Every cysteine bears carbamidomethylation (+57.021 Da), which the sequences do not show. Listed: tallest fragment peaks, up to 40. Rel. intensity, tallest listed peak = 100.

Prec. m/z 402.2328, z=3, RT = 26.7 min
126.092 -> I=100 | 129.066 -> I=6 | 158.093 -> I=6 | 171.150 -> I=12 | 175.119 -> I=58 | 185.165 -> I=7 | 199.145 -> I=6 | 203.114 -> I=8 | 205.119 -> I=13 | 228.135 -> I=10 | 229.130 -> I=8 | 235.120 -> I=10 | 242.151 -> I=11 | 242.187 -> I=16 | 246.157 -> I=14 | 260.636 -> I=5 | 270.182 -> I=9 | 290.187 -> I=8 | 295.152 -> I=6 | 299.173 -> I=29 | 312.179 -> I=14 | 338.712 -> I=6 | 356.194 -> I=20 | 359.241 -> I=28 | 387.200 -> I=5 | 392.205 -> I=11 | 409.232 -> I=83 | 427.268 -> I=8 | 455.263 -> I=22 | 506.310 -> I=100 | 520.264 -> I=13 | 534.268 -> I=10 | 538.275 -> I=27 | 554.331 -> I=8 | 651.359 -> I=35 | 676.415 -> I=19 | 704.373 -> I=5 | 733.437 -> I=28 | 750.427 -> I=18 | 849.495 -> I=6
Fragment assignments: {"126.092": "imm. K(ac)-NH3", "409.232": "y(3)", "175.119": "y(1)", "651.359": "y(5)", "299.173": "internal GAK(+42.01)", "538.275": "y(4)", "455.263": "b(5)", "356.194": "b(4)", "750.427": "y(6)", "242.187": "internal K(+42.01)V-CO", "312.179": "y(2)", "520.264": "y(4)-H2O", "205.119": "y(3)^2", "171.150": "internal VV-CO", "242.151": "internal AK(+42.01)", "392.205": "y(3)-NH3", "228.135": "b(5)^2", "235.120": "internal PH", "270.182": "internal K(+42.01)V", "554.331": "b(6)", "427.268": "a(5)", "158.093": "a(3)", "849.495": "y(7)", "199.145": "internal VV", "295.152": "y(2)-NH3", "129.066": "internal GA", "260.636": "y(4)-H2O^2"}
Sequences that fit:
1. GGAK(+42.01)VVIEPHR - low, 55%
2. (+42.01)-GGAKVVIEPHR - low, 40%
The site of the modification is ambiguous.
Source protein: rRNA 2'-O-methyltransferase fibrillarin (NOP1, P15646)
Species: Saccharomyces cerevisiae

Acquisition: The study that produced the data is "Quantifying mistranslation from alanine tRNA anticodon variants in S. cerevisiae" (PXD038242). The sample was taken from Saccharomyces cerevisiae. Sample details: material: cells; medium: medium lacking leucine and uracil. The protease here was trypsin. Acquisition details: instrument Orbitrap Eclipse, fragmentation HCD.